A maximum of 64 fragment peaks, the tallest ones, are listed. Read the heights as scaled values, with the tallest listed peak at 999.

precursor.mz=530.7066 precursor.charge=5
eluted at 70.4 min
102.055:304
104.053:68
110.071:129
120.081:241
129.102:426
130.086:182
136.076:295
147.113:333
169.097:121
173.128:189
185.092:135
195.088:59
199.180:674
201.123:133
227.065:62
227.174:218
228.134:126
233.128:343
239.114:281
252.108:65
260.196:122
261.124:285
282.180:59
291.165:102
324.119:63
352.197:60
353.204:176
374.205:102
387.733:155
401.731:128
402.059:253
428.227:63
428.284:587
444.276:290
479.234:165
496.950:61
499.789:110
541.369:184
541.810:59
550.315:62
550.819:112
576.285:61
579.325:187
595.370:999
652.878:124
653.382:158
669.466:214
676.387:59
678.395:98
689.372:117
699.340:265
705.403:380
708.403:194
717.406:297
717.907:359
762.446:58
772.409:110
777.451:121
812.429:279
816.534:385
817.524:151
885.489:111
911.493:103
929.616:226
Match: LILNHNPLTTVEDPYLFKLPALK, 99%
Chemical formula: C126H201N29O33
Calculated mass: 2648.4942 Da
Precursor error: +0.9 ppm
Matched intensity: 72%
Backbone bonds with an ion: 13 of 22
Precursor neutral mass: 2648.497 Da
Residues the ladder does not order: L3-N6, L8-V11, P14-Y15, P20-A21
Fragment ions: 147.113 [y_1], 260.196 [y_2], 428.284 [y_4], 541.369 [y_5], 669.466 [y_6], 816.534 [y_7], 929.616 [y_8], 595.370 [y_10^2+], 652.878 [y_11^2+], 717.406 [y_12^2+], 227.174 [b_2], 705.403 [b_6], 353.204 [b_6^2+], 401.731 [b_7^2+], 129.102 [y_1-H2O], 130.086 [y_1-NH3], 708.403 [y_12-H2O^2+], 499.789 [b_9-H2O^2+], 550.315 [b_10-H2O^2+], 199.180 [a_2], 169.097 [int(PA)], 173.128 [int(TV-CO)], 201.123 [int(TV)], 228.134 [int(LN)], 233.128 [int(PY-CO)], 252.108 [int(NH)], 261.124 [int(PY)], 282.180 [int(LPA)], 374.205 [int(PYL)], 479.234 [int(LNHN)], 102.055 [imm E], 110.071 [imm H], 120.081 [imm F], 136.076 [imm Y], 653.382 [y_11^2+ 13C], 717.907 [y_12^2+ 13C]

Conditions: Sampled organism(s): Homo sapiens. Experimental condition: material: ejaculated spermatozoa. Digestion protease: trypsin. Tandem mass spectra were obtained by HCD.